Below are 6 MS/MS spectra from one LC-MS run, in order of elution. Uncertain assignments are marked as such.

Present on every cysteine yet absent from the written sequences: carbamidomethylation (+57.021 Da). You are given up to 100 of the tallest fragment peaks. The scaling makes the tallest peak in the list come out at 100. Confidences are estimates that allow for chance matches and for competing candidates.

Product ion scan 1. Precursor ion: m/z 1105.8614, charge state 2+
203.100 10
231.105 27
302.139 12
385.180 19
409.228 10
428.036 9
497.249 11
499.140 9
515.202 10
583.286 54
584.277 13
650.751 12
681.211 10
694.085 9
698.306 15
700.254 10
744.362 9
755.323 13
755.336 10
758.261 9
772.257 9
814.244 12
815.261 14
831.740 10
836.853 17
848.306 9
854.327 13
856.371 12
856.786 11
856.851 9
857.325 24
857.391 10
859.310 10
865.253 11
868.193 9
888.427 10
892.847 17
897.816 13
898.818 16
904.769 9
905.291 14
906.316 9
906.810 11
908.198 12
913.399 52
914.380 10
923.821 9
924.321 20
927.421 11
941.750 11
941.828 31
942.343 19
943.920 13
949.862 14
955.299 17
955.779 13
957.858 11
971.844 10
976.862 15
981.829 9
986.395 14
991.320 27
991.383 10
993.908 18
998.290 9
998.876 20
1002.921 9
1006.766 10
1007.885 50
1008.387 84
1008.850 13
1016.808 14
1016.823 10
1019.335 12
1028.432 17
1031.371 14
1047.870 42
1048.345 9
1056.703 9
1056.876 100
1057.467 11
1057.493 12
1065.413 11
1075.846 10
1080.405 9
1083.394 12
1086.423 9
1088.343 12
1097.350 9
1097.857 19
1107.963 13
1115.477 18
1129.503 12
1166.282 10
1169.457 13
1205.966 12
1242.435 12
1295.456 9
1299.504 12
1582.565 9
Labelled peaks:
583.286,y5+
698.306,y6+ +D
755.336,y7+ +G
856.371,y8+ +T
913.399,y9+ +G
1028.432,y10+ +D
1115.477,y11+ +S
955.299,y17++
302.139,b3+ +TEA
814.244,b7+
1299.504,y13-H3PO4+
906.316,y17-H3PO4++
941.828,y18-H3PO4++
981.829,y18-H2O++
681.211,b6-H2O+
998.290,b9-H3PO4+
203.100,a2+
1056.876,parent-H3PO4++
1097.350,parent-NH3++
906.810,y17-H3PO4++ 13C
1097.857,parent-NH3++ 13C
Rank 1: TEAT[+79.9663]ESDS[+79.9663]DSDGTGDSSYAR, 45%; TEATES[+79.9663]DS[+79.9663]DSDGTGDSSYAR, 40%; TEAT[+79.9663]ES[+79.9663]DSDSDGTGDSSYAR, 5%
Neutral mass: 2209.708 Da

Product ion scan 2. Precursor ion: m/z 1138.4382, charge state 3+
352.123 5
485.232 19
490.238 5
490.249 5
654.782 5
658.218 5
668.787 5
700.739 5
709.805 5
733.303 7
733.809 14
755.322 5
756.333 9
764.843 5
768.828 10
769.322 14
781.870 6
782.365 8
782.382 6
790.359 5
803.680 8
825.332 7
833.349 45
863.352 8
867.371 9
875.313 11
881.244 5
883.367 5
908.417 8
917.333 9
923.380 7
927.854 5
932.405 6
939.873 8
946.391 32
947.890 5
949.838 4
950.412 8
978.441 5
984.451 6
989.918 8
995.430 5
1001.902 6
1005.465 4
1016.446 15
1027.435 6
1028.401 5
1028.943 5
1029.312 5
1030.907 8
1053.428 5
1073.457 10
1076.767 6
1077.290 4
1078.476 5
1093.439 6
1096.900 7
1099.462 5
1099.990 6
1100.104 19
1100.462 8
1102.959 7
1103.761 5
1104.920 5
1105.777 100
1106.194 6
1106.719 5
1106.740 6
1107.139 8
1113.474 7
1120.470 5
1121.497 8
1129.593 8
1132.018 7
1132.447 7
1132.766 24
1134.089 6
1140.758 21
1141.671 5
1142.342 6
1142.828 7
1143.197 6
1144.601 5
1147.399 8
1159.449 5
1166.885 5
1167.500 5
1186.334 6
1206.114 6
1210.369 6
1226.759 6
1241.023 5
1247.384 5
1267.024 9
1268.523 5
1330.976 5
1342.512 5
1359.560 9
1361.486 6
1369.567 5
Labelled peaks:
490.238,y3+ +WER
881.244,y6+ +S[+79.9663]GS[+79.9663]
1210.369,y9+ +EAE
1147.399,y19++
485.232,b4+
1120.470,b10+
668.787,b12++ +SE
733.303,b13++ +E
768.828,b14++ +A
833.349,b15++ +E
946.391,b17++ +PE
1267.024,b23++
1093.439,b20-H2O++
1105.777,parent-H3PO4+++
1132.447,parent-H2O+++
1132.766,parent-NH3+++
Rank 1: RCPAPGDTQHSEEAEPEPSQEAES[+79.9663]GS[+79.9663]WER, 85%
Precursor mass error: -1.4 ppm; Share of listed intensity explained: 34%; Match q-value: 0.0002; Neutral mass: 3412.293 Da

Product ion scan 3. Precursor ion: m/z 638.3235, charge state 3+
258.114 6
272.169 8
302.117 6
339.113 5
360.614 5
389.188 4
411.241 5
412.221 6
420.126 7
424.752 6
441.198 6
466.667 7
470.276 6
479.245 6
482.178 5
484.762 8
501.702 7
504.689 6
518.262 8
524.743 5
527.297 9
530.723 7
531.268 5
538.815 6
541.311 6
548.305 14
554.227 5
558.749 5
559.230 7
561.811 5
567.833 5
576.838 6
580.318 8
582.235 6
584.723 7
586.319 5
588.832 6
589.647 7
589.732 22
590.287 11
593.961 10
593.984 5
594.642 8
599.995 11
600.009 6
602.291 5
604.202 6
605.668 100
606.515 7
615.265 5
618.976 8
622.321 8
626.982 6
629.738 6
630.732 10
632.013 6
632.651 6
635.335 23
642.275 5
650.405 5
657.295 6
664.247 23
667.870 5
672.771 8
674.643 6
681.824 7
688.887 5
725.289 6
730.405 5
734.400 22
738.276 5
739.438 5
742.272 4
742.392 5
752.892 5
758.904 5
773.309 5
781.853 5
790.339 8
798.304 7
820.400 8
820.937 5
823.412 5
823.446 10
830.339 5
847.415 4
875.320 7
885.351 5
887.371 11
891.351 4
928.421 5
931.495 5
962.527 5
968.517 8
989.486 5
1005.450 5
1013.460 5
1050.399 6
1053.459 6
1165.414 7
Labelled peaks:
411.241,y3+ +HVR
548.305,y4+ +H
635.335,y5+ +S
734.400,y6+ +V
962.527,y8+ +DL
590.287,b10++
820.400,b14++
531.268,y4-NH3+
968.517,b9-H3PO4+
484.762,b9-H3PO4++
524.743,b9-H2O++
541.311,b10-H3PO4++
820.937,b15-H3PO4++
605.668,parent-H3PO4+++
632.651,parent-NH3+++
Rank 1: SGRLS[+79.9663]KELDLVSHHVR, 55%; S[+79.9663]GRLSKELDLVSHHVR, 45%
Neutral mass: 1911.949 Da

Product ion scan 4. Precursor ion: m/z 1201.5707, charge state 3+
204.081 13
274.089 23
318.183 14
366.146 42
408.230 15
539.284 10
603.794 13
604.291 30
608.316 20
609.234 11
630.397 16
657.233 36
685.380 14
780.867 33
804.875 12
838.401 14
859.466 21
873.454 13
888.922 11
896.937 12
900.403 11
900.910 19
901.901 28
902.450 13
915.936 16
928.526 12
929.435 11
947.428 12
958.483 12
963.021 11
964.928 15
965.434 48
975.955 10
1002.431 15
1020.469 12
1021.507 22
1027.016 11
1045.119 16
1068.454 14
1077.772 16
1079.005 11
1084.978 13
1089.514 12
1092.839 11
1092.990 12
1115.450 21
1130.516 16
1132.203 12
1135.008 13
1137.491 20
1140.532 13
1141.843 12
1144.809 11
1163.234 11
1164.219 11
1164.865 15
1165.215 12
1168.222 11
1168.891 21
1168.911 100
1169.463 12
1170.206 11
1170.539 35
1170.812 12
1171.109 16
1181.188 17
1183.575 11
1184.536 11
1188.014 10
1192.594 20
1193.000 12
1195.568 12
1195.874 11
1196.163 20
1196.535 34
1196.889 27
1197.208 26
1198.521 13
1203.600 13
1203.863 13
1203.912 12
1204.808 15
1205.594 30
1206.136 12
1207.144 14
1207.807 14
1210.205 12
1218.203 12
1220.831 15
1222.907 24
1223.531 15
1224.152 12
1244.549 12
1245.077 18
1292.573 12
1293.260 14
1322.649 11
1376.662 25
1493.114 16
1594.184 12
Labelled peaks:
859.466,y9+
873.454,y19++
958.483,y21++ +LG
1027.016,y22++ +H
1092.839,y34+++
609.234,b5+
1020.469,b9+
900.910,b17++
929.435,b18++ +G
964.928,b19++ +A
780.867,y17-NH3++
1002.431,b9-H2O+
915.936,b19-H3PO4++
1184.536,b24-H2O++
1168.911,parent-H3PO4+++
1195.568,parent-H2O+++
1195.874,parent-NH3+++
Rank 1: NVLS[+79.9663]DSRPAMAPGSSHLGAPASTTTAADATPSGSLAR, 45%; NVLSDS[+79.9663]RPAMAPGSSHLGAPASTTTAADATPSGSLAR, 10%
Neutral mass: 3601.690 Da

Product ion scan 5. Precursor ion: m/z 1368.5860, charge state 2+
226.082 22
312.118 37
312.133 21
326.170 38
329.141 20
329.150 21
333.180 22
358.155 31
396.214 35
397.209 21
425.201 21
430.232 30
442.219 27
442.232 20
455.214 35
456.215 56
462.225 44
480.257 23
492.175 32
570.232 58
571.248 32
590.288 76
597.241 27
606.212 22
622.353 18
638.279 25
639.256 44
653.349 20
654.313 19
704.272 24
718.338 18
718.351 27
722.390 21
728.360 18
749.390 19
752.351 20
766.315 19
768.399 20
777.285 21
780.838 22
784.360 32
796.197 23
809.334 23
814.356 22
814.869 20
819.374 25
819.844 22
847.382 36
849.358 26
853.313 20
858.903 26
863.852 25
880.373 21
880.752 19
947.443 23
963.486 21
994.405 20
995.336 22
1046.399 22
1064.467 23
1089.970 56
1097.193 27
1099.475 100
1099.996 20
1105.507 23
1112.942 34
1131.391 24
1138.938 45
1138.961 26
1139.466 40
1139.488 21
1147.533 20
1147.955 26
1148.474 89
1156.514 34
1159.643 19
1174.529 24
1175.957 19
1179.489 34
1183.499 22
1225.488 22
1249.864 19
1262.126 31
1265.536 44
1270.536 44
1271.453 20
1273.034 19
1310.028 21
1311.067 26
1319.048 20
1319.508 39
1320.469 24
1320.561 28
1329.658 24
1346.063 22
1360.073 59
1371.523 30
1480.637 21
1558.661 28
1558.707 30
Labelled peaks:
462.225,y4+
590.288,y5+ +Q
718.351,y6+ +Q
847.382,y7+ +E
1265.536,y11+
1558.707,y14+ +PPV
1147.955,y20++
329.150,b3+ +QEA
442.232,b4+ +I
654.313,b6+ +PD
1558.661,b14+
814.356,y15-H3PO4++
1138.961,y20-H2O++
1139.466,y20-NH3++
312.118,b3-NH3+
425.201,b4-NH3+
749.390,b7-H2O+
1360.073,parent-NH3++
326.170,internal IPD
397.209,internal AIPD
455.214,internal PDLE
Rank 1: QEAIPDLEDS[+79.9663]PPVSDSEEQQESAR, 90%
Precursor mass error: +4.7 ppm; Share of listed intensity explained: 24%; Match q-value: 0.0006; Neutral mass: 2735.157 Da

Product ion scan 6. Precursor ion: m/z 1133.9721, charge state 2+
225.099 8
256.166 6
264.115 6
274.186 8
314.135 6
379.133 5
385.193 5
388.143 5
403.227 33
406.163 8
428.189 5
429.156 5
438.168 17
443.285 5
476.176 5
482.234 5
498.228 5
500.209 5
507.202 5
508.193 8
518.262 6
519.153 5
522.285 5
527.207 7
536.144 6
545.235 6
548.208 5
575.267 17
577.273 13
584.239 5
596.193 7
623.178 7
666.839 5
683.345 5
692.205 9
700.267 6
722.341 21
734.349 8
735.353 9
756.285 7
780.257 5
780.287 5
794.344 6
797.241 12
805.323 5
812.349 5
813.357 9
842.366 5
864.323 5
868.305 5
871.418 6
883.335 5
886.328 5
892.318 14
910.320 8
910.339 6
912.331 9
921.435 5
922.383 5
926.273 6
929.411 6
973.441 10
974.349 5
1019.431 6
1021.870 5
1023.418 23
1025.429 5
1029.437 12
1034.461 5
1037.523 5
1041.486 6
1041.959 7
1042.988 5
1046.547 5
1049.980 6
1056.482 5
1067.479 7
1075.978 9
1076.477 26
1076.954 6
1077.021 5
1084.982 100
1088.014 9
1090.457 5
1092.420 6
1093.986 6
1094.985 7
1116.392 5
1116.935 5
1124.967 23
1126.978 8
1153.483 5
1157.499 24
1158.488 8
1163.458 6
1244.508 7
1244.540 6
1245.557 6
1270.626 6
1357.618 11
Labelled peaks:
274.186,y2+ +VR
403.227,y3+ +E
518.262,y4+ +D
575.267,y5+ +G
722.341,y6+ +F
1029.437,y8+ +CF
1157.499,y10+ +AG
1244.540,y11+ +S
1357.618,y12+ +L
1090.457,y20++
225.099,b2+ +SH
536.144,b5+ +SGS[+79.9663]
623.178,b6+ +S
797.241,b8+ +SS
910.339,b9+ +L
1023.418,b10+ +L
929.411,y18-H3PO4++
1041.486,y20-H3PO4++
438.168,b5-H3PO4+
692.205,b7-H2O+
812.349,b9-H3PO4+
892.318,b9-H2O+
1092.420,b11-H2O+
1163.458,b12-H2O+
1084.982,parent-H3PO4++
1124.967,parent-H2O++
Rank 1: SHSGS[+79.9663]SSSLLSAGCFFGDEVR, 50%; SHS[+79.9663]GSSSSLLSAGCFFGDEVR, 40%; SHSGSS[+79.9663]SSLLSAGCFFGDEVR, 5%
Neutral mass: 2265.930 Da

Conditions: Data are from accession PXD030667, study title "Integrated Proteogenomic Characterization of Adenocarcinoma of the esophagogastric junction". The sample was sourced from Homo sapiens. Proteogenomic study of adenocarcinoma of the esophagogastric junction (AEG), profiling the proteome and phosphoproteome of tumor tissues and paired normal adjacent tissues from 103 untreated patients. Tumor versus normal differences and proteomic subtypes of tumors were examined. Enzyme: trypsin. Recorded on autoflex.